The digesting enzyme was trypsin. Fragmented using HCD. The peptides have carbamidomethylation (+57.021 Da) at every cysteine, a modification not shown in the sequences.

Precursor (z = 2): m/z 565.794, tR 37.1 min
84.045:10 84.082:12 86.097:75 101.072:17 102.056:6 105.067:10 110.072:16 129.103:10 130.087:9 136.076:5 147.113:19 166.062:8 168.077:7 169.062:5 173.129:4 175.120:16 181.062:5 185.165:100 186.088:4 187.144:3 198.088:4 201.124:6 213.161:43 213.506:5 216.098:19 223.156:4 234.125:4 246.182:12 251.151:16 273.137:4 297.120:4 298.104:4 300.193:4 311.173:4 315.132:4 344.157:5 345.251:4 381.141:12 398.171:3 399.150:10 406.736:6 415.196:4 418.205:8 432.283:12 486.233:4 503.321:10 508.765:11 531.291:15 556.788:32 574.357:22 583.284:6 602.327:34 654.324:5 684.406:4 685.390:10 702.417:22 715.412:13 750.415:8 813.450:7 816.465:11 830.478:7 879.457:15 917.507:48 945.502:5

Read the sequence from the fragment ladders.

With m/z 565.794 and charge 2+, the precursor has a neutral mass of 1129.573 Da.

Starting from water plus a proton (19.018), the y series reads from the C-terminus:
y1 175.120: +156.102 = R
y3 418.205: +243.085 = possibly D + Q, or E + N, or G + W
y4 531.291: +113.086 = L/I
y5 602.327: +71.036 = A
y6 715.412: +113.085 = L/I
y7 816.465: +101.053 = T
y8 945.502: +129.037 = E
Step from the last y ion to MH+: 185.08 = possibly A + N, or G + Q

b series, read from the N-terminus, beginning at a proton (1.007):
b2 186.088: +185.081 = possibly A + N, or G + Q
b3 315.132: +129.044 = E

Reading, N- to C-terminus: <185.081>ETLAL<243.085>R (unresolved stretches are given as masses). I and L are not distinguished.

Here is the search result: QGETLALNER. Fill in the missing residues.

185.081 = QG (calculated 185.080)
243.085 = NE (calculated 243.086)
Calculated mass 1129.573 Da; observed 1129.573 Da.

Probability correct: 99%
What each peak is: 175.120: y1+; 418.205: y3+; 531.291: y4+; 602.327: y5+; 715.412: y6+; 816.465: y7+; 945.502: y8+; 186.088: b2+; 315.132: b3+; 168.077: b2-H2O+; 169.062: b2-NH3+; 297.120: b3-H2O+; 298.104: b3-NH3+; 398.171: b4-H2O+; 399.150: b4-NH3+; 101.072: a1+; 556.788: prec-H2O++; 84.045: Imm-E-H2O; 86.097: Imm-L/I; 102.056: Imm-E
Looks chimeric with: VLSQQAASVVK/2 at m/z 565.33, with 147.113: y1+; 213.161: b2+; 246.182: y2+; 300.193: b3+; 345.251: y3+; 432.283: y4+; 503.321: y5+; 574.357: y6+; 702.417: y7+; 830.478: y8+; 917.507: y9+